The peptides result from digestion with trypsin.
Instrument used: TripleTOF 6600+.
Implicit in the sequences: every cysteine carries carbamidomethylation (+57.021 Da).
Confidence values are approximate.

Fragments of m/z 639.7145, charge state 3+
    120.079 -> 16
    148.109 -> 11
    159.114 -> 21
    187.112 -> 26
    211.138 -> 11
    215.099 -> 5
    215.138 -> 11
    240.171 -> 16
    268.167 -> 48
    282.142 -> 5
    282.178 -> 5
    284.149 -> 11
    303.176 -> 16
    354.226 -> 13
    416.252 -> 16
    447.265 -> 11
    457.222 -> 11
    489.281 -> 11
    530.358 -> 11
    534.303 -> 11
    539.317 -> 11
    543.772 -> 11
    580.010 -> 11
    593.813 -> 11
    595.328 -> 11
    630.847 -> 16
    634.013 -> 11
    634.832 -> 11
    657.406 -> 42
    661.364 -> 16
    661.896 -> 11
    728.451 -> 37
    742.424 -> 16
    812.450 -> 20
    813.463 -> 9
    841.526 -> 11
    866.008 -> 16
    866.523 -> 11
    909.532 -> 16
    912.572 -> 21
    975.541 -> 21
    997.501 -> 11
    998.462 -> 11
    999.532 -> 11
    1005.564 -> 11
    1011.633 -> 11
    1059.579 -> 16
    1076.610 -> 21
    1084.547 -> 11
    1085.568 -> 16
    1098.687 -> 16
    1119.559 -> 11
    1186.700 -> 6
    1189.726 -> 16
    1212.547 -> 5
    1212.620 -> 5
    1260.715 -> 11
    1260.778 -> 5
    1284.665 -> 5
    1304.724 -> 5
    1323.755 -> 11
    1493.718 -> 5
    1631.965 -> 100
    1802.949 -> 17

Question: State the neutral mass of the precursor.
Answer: 1916.122 Da, obtained as 3 × (m/z − 1.00728).

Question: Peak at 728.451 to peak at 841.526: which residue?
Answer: The difference is 113.075, which corresponds to leucine or isoleucine (L/I), residue mass 113.084.

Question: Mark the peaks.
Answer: y2 = 303.176 | y5 = 657.406 | y6 = 728.451 | y7 = 841.526 | y8 = 912.572 | y9 = 1011.633 | y15 = 1631.965 | y16^2+ = 866.008 | y17^2+ = 909.532 | b10 = 1005.564 | b11 = 1076.610 | b13 = 1260.715 | y12-H2O = 1304.724 | b3-H2O = 268.167 | b15-H2O^2+ = 742.424 | a2 = 159.114 | internal PVLHS = 534.303

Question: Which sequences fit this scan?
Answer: VSVPVLHSSVALAQLLQR (firm)

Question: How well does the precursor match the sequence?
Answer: Theory gives m/z 639.7142; the error is then +0.5 ppm.

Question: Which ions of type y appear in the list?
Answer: y2, y5, y6, y7, y8, y9, y15, y16 and y17.

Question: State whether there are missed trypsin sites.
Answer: None.